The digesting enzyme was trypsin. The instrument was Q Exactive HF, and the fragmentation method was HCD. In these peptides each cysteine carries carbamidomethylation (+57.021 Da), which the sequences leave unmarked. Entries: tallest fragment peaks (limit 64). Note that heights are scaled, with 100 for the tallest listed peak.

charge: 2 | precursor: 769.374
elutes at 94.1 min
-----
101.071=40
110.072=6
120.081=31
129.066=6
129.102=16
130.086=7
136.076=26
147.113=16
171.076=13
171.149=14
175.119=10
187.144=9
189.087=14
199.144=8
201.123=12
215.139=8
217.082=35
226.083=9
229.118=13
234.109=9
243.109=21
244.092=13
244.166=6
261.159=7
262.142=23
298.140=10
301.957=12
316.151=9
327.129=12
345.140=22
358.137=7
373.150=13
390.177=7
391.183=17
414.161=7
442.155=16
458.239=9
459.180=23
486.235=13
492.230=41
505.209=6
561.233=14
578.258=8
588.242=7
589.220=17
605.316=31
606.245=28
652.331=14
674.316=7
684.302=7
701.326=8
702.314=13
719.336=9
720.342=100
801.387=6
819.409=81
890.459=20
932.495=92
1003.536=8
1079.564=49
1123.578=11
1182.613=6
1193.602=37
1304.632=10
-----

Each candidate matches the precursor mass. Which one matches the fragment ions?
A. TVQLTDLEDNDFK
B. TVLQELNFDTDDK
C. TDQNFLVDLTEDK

C (TDQNFLVDLTEDK).

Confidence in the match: 0.99
Explained peaks: 147.113: y1; 262.142: y2; 391.183: y3; 492.230: y4; 605.316: y5; 720.342: y6; 819.409: y7; 932.495: y8; 1079.564: y9; 1193.602: y10; 217.082: b2; 345.140: b3; 459.180: b4; 606.245: b5; 719.336: b6; 129.102: y1-H2O; 130.086: y1-NH3; 458.239: y8-NH3++; 1304.632: y11-NH3; 652.331: y11-H2O++; 327.129: b3-H2O; 442.155: b4-NH3; 588.242: b5-H2O; 589.220: b5-NH3; 701.326: b6-H2O; 702.314: b6-NH3; 801.387: b7-NH3; 189.087: a2; 578.258: a5; 187.144: internal LT-CO; 201.123: internal DL-CO; 215.139: internal LT; 229.118: internal DL; 243.109: internal QN; 244.092: internal DQ; 261.159: internal FL; 358.137: internal DQN; 390.177: internal QNF; 101.071: immonium Q; 120.081: immonium F